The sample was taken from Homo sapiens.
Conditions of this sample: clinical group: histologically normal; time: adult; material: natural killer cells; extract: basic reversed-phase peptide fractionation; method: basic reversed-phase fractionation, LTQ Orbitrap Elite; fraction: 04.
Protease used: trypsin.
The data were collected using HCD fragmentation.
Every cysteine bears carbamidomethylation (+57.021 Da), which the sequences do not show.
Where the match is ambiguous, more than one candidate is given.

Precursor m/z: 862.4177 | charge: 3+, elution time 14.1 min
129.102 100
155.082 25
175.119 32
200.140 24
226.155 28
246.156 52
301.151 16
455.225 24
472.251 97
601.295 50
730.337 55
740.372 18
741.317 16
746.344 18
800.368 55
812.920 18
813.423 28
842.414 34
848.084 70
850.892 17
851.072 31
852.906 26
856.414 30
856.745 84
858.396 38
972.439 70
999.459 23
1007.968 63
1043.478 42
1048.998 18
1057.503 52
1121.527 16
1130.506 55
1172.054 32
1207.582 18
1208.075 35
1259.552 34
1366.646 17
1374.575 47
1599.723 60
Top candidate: [+43.0058]-KATQVGEKTPKDESANQEEPEAR
Certainty: 99%
Lower-ranked matches: none in contention
Elemental formula: C105H173N33O43; Error: -2.0 ppm; Matched intensity: 73%; Bonds covered: 18 of 22; Source protein: Vasodilator-stimulated phosphoprotein (VASP, P50552); Species: Homo sapiens
Labelled peaks: 175.119 -> y1 +R; 246.156 -> y2 +A; 601.295 -> y5 +EPE; 301.151 -> y5^2; 730.337 -> y6 +E; 858.396 -> y7 +Q; 972.439 -> y8 +N; 1043.478 -> y9 +A; 1130.506 -> y10 +S; 1259.552 -> y11 +E; 1374.575 -> y12 +D; 1599.723 -> y14 +PK; 800.368 -> y14^2; 850.892 -> y15^2 +T; 1007.968 -> y18^2 +GEK; 1121.527 -> y20^2 +QV; 1172.054 -> y21^2 +T; 1207.582 -> y22^2 +A; 472.251 -> b4; 1057.503 -> b19^2; 999.459 -> y18-NH3^2; 455.225 -> b4-NH3; 1048.998 -> b19-NH3^2; 856.414 -> parent-H2O^3; 856.745 -> parent-NH3^3; 226.155 -> int(PK); 1208.075 -> y22^2 M+1